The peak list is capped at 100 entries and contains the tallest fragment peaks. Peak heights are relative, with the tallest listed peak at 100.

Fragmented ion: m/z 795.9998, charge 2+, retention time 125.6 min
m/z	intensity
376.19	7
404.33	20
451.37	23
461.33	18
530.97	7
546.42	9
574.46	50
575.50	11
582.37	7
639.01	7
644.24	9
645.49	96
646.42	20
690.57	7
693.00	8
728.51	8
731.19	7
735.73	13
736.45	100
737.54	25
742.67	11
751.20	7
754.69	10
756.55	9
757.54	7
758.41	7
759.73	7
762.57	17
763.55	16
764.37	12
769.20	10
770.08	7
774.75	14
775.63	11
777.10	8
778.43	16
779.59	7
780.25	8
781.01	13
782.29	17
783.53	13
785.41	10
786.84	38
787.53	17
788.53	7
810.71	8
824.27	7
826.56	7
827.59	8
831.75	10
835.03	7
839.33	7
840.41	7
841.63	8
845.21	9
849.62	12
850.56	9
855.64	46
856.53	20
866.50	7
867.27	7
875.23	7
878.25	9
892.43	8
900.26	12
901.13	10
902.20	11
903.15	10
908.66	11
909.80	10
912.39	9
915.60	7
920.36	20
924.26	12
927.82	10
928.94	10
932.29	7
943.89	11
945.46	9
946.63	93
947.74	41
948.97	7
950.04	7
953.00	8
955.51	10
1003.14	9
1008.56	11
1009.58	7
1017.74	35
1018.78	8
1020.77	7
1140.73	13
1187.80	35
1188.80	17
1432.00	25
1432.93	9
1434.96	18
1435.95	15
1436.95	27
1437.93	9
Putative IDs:
  [TMTpro]-VGLAPLPGMK[TMTpro] (99%)
Modified residues: a TMTpro tag on the N-terminus and a TMTpro tag on K10 | Chemical formula: C61[13C]14H129N13[15N]4O17S | Mass error: +1.7 ppm | Bonds covered: 8 of 9 | Order taken from the database: P7-G8
Assigned peaks:
- b1, 404.33
- y1, 451.37
- b2, 461.33
- a3, 546.42
- b3, 574.46
- b3 isotope, 575.50
- y2, 582.37
- b4, 645.49
- b4 isotope, 646.42
- y4, 736.45
- y4 isotope, 737.54
- b5, 742.67
- p-H2O^2+, 786.84
- a6, 827.59
- y5, 849.62
- y5 isotope, 850.56
- b6, 855.64
- b6 isotope, 856.53
- y6, 946.63
- y6 isotope, 947.74
- y7, 1017.74
- y7 isotope, 1018.78
- b9, 1140.73
- y9, 1187.80
- y9 isotope, 1188.80

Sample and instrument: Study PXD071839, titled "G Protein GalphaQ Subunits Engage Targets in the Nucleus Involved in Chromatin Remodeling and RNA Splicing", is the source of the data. The sample was prepared from Homo sapiens. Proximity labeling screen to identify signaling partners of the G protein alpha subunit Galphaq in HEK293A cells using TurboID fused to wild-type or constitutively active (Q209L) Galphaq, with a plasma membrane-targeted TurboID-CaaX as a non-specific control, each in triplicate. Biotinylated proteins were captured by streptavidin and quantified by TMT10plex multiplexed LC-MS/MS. Experimental condition: strain: HEK293A; material: cells; extract: streptavidin pulldown of biotinylated proteins; multiplexed conditions: Galphaq(Q209L)-TurboID, Galphaq(wild type)-TurboID, TurboID-CaaX control. Enzyme: trypsin. For these measurements the instrument was Orbitrap Fusion and fragmentation was done by CID. Fragment tolerance: 0.5 m/z.